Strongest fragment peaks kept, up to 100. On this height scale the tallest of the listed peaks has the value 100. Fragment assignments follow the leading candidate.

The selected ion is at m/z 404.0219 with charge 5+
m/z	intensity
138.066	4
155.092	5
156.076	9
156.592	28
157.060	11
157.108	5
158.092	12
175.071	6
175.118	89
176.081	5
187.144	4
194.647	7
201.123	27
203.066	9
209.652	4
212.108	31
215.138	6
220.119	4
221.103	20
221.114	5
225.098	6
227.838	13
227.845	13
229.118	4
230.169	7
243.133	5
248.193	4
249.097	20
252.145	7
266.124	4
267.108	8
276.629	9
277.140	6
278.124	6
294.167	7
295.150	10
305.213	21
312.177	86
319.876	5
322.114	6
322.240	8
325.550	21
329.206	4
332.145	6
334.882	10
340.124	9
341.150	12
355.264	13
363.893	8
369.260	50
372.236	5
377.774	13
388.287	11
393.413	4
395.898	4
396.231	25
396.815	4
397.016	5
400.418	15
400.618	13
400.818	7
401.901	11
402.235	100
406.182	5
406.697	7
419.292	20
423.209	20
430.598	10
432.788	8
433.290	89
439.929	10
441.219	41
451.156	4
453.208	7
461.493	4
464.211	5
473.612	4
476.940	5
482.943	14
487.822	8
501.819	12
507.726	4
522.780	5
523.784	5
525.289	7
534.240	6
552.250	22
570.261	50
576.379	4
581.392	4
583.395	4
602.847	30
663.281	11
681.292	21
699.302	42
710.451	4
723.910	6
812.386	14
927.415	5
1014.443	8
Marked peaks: 175.118 y(1), 312.177 y(2), 156.592 y(2)(2+), 441.219 y(3), 221.114 y(3)(2+), 570.261 y(4), 699.302 y(5), 812.386 y(6), 406.697 y(6)(2+), 927.415 y(7), 464.211 y(7)(2+), 1014.443 y(8), 507.726 y(8)(2+), 369.260 b(1)(2+), 433.290 b(2)(2+), 501.819 b(3)(2+), 334.882 b(3)(3+), 363.893 b(4)(3+), 602.847 b(5)(2+), 402.235 b(5)(3+), 439.929 b(6)(3+), 723.910 b(7)(2+), 482.943 b(7)(3+), 157.108 y(1)-18, 158.092 y(1)-17, 294.167 y(2)-18, 295.150 y(2)-17, 423.209 y(3)-18, 212.108 y(3)-18(2+), 552.250 y(4)-18, 276.629 y(4)-18(2+), 681.292 y(5)-18, 341.150 y(5)-18(2+), 400.418 precursor-18(5+), 400.618 precursor-17(5+), 175.071 int SD-28, 201.123 int DL-28, 203.066 int SD, 215.138 int LE-28, 225.098 int HS, 229.118 int DL, 243.133 int LE, 249.097 int EH-18, 266.124 int QH, 267.108 int EH, 322.114 int HSD-18, 340.124 int HSD, 453.208 int HSDL, 305.213 tag ion, 400.818 precursor-17(5+) isotope
Putative peptide: [TMTpro]-K[TMTpro]QHSDLEEEHR (99%)
Modifications: a TMTpro tag on the N-terminus and a TMTpro tag on K1
Formula: C73[13C]14H140N22[15N]4O28
Calculated monoisotopic mass: 2015.0681 Da
Precursor error: +2.5 ppm
Bond coverage: 10 of 10
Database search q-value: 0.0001
Protein's organism: Homo sapiens
Precursor neutral mass: 2015.073 Da

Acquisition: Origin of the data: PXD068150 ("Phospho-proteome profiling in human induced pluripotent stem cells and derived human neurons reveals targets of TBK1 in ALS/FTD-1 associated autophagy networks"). Organism of origin: Homo sapiens. Cell pellets lysed in guanidine HCl, reduced, alkylated, LysC/trypsin digested, TMTpro 18-plex labelled and pooled; TiO2 phosphopeptide enrichment with flow-through kept; high-pH reversed-phase fractionation; Orbitrap LC-MS/MS with HCD MS2. Sample details: method: TMTpro 18-plex, Orbitrap HCD MS2. Enzyme used for proteolysis: trypsin. Fragmentation: HCD.